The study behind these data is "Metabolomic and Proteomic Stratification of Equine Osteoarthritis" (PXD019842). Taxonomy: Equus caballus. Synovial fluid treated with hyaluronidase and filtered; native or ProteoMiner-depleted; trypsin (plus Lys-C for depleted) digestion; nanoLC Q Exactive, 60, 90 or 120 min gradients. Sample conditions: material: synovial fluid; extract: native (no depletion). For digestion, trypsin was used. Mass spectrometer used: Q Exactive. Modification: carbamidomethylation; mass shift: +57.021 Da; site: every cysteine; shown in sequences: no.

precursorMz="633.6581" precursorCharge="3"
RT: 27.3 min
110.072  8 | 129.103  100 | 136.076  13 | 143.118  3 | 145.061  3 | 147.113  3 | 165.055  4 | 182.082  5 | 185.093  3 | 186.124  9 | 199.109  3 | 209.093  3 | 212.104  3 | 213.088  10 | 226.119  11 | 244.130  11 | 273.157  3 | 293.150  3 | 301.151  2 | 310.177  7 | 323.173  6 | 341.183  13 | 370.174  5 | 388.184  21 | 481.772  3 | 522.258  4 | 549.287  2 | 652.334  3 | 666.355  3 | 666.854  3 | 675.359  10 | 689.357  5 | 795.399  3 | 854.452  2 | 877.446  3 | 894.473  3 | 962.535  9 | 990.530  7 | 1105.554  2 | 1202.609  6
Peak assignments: [(182.08, "y1"), (310.18, "y2"), (522.26, "y4"), (145.06, "b2"), (273.16, "b3"), (388.18, "b4"), (689.36, "b13++"), (795.40, "b15++"), (293.15, "y2-NH3"), (370.17, "b4-H2O"), (226.12, "internal-PAG"), (301.15, "internal-GKD"), (341.18, "internal-KDP"), (652.33, "internal-PNHFR"), (110.07, "imm H"), (136.08, "imm Y")]
Hits: {"SGKDPNHFRPAGLPDKY": 0.90}
Theoretical neutral mass: 1897.9435 Da | Explained intensity: 34% | Source protein: Serum amyloid A protein (LOC102150143, F6ZPQ6) | Protein positions: 112-128 | Precursor neutral mass: 1897.952 Da